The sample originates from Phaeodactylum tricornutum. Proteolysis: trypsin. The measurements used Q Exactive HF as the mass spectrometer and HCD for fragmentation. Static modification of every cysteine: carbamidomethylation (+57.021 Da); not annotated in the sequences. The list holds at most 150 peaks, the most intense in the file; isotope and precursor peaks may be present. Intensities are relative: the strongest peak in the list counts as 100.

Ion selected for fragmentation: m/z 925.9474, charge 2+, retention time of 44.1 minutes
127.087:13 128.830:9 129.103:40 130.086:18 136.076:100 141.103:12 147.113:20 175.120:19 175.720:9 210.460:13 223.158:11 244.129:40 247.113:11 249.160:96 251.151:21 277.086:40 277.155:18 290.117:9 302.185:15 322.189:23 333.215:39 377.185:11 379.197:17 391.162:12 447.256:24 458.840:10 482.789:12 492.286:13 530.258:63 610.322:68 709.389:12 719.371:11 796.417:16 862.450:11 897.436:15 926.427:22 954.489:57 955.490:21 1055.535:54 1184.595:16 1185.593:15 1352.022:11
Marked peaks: 129.103 = y(1)-H2O, 130.086 = y(1)-NH3, 136.076 = imm(Y), 147.113 = y(1), 244.129 = int(SGV), 247.113 = int(VM[Oxidation]), 249.160 = a(2), 277.086 = int(M[Oxidation]E), 277.155 = b(2), 333.215 = y(3), 391.162 = int(SGVM[Oxidation]), 447.256 = y(4), 610.322 = y(5), 709.389 = y(6), 796.417 = y(7), 954.489 = y(9), 955.490 = y(9) isotope, 1055.535 = y(10)
Hits: {"IYSGVM[Oxidation]ETGTSVYNSVK": "99%"}
Elemental formula: C80H127N19O29S
Intensity explained: 64%
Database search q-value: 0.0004
Source protein: Elongation factor G, mitochondrial (PHATRDRAFT_11189, B7FVU7)
Location: 358-374
Observed mass: 1849.880 Da